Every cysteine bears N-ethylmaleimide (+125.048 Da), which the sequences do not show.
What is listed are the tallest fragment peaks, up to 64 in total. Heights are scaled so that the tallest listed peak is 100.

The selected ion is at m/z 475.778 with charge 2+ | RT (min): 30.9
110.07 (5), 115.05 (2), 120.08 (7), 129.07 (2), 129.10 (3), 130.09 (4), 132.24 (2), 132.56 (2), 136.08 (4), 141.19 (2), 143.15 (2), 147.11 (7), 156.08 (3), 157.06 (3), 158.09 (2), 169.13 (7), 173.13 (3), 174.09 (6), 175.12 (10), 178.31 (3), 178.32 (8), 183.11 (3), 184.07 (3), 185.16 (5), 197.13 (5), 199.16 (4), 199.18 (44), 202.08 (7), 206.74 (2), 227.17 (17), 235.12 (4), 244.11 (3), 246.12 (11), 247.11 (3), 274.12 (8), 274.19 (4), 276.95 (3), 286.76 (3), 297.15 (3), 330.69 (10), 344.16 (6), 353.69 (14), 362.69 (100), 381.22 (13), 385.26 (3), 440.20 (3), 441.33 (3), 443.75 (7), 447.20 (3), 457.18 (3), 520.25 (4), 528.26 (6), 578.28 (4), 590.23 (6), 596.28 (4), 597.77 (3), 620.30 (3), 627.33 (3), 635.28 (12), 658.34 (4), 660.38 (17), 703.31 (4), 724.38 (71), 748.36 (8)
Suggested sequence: LLPVM(+15.99)PHK
Certainty: 98%
PTMs: oxidation on M5 | Formula: C44H75N11O10S | Calculated monoisotopic mass: 949.5419 Da | Bond coverage: 5 of 7 | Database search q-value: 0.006
Fragment assignments:
y6++ 362.69
y6 724.38
a2 199.18
b2 227.17
y6-CH4SO 660.38
y3 381.22
y6-CH4SO++ 330.69
PV-CO internal 169.13
y1 147.11
y4 528.26
PVM(+15.99) internal 344.16
PV internal 197.13
immonium H 110.07
PH internal 235.12
y1-NH3 130.09
y1-H2O 129.10
y5 627.33

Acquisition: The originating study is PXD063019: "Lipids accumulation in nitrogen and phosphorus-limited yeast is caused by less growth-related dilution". Species listed for the study: Yarrowia lipolytica and Rhodotorula toruloides. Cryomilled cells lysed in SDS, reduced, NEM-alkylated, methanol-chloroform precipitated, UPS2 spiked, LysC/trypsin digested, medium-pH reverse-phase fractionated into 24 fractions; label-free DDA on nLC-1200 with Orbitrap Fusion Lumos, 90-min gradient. The sample: strain: IFO0880; material: cells; method: label-free data-dependent acquisition, Orbitrap Fusion Lumos. Proteins were digested with trypsin. The fragments were produced by HCD.